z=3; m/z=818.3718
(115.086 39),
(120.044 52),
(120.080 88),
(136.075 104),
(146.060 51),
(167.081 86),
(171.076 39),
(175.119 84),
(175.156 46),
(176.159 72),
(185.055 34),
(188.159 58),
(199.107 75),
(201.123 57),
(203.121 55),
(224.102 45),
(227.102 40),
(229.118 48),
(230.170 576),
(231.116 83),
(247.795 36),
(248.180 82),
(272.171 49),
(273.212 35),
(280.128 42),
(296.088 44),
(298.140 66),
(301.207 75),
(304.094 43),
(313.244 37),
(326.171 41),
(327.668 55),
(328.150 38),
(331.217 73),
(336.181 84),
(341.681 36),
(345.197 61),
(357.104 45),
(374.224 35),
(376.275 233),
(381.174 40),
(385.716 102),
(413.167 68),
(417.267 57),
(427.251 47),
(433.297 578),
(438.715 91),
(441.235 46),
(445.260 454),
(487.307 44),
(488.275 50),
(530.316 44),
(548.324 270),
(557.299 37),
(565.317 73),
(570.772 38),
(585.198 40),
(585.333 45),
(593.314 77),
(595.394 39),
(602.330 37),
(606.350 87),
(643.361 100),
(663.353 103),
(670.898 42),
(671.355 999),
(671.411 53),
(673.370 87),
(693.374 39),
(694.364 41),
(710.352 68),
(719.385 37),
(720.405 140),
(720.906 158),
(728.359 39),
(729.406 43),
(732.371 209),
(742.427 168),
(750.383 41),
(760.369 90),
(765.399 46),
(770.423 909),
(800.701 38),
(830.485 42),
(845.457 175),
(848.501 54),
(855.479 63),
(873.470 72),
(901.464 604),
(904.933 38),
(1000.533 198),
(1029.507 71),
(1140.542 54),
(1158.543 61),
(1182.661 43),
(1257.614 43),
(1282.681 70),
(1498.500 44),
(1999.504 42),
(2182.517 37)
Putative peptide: [+229.1629]-TNPEVMVVES[+79.9663]DLS[+79.9663]DDGK[+229.1629]
Chance of being right: 99%
Modified residues: a TMT 6/10/11-plex tag on the N-terminus, phosphorylation on S10, phosphorylation on S13 and a TMT 6/10/11-plex tag on K17 | Chemical formula: C91[13C]8H165N21[15N]2O42P2S | Theoretical neutral mass: 2452.0887 Da | Mass error: +2.0 ppm | Explained intensity: 60% | Cleavages seen: 10 of 16 | From protein: Cell division cycle-associated 7-like protein (CDCA7L, Q96GN5) | Protein's organism: Homo sapiens
Assigned peaks: internal-PE-CO (199.107); internal-EV-CO (201.123); internal-VM-CO (203.121); internal-PE (227.102); internal-EV (229.118); tag ion (230.170); internal-VM (231.116); internal-PEV (326.171); b1 (331.217); y1 (376.275); a2 (417.267); b2-H2O (427.251); y2 (433.297); b2 (445.260); y3-H2O (530.316); y3 (548.324); a4 (643.361); y4 (663.353); b4 (671.355); y5-H3PO4 (732.371); a5 (742.427); b5 (770.423); y6-H3PO4 (845.457); a6 (873.470); b6 (901.464); b7 (1000.533)

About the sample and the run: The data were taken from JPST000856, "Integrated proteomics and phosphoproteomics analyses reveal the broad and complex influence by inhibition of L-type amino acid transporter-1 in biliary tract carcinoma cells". Material from Homo sapiens was analysed. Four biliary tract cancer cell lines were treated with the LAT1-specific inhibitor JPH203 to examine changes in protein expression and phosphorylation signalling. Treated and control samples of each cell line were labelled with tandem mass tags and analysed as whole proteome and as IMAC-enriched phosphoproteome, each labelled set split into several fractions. Proteins were subjected to digestion with trypsin. Acquired on Q Exactive.